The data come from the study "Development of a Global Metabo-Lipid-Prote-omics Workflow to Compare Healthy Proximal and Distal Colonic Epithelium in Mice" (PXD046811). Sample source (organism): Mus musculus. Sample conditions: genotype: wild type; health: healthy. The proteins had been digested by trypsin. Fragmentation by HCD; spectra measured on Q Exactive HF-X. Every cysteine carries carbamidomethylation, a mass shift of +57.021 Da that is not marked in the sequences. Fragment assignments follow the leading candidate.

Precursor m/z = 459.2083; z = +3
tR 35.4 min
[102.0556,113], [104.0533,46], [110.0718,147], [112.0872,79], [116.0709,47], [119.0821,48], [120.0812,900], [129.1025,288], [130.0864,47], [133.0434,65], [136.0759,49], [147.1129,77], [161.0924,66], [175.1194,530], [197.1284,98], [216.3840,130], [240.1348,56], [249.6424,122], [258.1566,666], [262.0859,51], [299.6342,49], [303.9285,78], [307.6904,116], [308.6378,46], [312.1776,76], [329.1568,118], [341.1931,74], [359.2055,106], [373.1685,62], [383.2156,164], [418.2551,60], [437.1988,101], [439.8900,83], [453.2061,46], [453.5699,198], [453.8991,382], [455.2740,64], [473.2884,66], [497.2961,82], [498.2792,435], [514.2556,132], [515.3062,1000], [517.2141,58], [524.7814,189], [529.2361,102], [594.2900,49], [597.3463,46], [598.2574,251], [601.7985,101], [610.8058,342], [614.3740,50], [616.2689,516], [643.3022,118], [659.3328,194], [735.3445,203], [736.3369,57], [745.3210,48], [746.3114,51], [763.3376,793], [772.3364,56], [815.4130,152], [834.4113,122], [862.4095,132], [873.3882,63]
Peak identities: {"y1": 175.12, "y2": 312.18, "y3": 383.22, "y4": 514.26, "y5": 643.30, "y6": 772.34, "y7": 873.39, "y7++": 437.20, "y8++": 517.21, "prec-H2O+++": 453.21, "imm. E": 102.06, "imm. M": 104.05, "imm. H": 110.07, "imm. R-NH3": 112.09, "imm. C(cam)": 133.04}
Ranking: {"QLTCTEEMAHR": "90%"}
Molecular formula: C54H90N18O20S2 | Calculated monoisotopic mass: 1374.6020 Da | Precursor mass error: +0.8 ppm | Matched intensity: 17% | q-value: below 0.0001 | Stretches of unproven order: Q1-T3